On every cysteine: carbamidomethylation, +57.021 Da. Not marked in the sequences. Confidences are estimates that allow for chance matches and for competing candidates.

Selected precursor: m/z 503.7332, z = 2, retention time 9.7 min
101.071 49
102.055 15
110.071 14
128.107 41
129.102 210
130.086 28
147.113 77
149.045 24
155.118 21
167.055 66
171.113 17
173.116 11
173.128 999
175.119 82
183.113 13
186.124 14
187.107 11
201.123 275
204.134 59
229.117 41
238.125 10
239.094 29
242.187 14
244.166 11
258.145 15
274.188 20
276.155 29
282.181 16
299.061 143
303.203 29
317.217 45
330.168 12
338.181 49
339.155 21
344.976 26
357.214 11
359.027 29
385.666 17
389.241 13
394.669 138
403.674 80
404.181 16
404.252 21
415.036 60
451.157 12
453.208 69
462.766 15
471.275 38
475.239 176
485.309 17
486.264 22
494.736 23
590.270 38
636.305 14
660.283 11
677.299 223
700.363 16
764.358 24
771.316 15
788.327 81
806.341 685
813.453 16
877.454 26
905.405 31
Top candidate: TVESDHYR
Certainty: 0.99
Modified residues: none; Elemental formula: C42H63N13O16; Monoisotopic mass: 1005.4516 Da; Mass error: +0.3 ppm; Observed mass: 1005.452 Da; Order taken from the database: none
What each peak is: immonium E = 102.055 | immonium H = 110.071 | a2 = 173.128 | y1 = 175.119 | b2-H2O = 183.113 | b2 = 201.123 | int(VE) = 229.117 | b3 = 330.168 | y2 = 338.181 | y5 2+ = 339.155 | y6-H2O 2+ = 394.669 | y6 2+ = 403.674 | y7 2+ = 453.208 | y3 = 475.239 | y4 = 590.270 | y5 = 677.299 | y6-H2O = 788.327 | y6 = 806.341 | y7 = 905.405

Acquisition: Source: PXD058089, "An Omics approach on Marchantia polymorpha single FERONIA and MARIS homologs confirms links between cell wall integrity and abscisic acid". Sample source (organism): Marchantia polymorpha. The proteins were cleaved with trypsin. Precursors were fragmented using HCD; instrument: Q Exactive Plus.